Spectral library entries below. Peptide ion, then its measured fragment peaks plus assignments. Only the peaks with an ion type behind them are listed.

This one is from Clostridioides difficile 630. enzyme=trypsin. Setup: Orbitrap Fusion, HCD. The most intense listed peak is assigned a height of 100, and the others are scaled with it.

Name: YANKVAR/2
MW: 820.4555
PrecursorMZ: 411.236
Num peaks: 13
158.092 15 y1-NH3
175.119 90 y1
207.113 100 a2
235.107 27 b2
246.155 38 y2
294.187 21 y5^2
321.189 11 y6-NH3^2
329.704 24 y6^2
345.225 62 y3
473.321 46 y4
570.338 27 y5-NH3
587.362 94 y5
658.399 68 y6
Match probability: 0.99

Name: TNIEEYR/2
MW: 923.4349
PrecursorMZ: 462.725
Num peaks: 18
158.092 14 y1-NH3
175.119 55 y1
188.103 10 a2
198.087 8 b2-H2O
199.072 16 b2-NH3
216.098 79 b2
243.134 8 int(IE)
259.093 6 int(EE)
321.155 28 y2-NH3
338.182 87 y2
372.175 7 int(IEE)
449.214 10 y3-H2O
467.224 68 y3
578.258 23 y4-H2O
596.268 100 y4
709.352 96 y5
806.374 24 y6-NH3
823.401 20 y6
Match probability: 0.99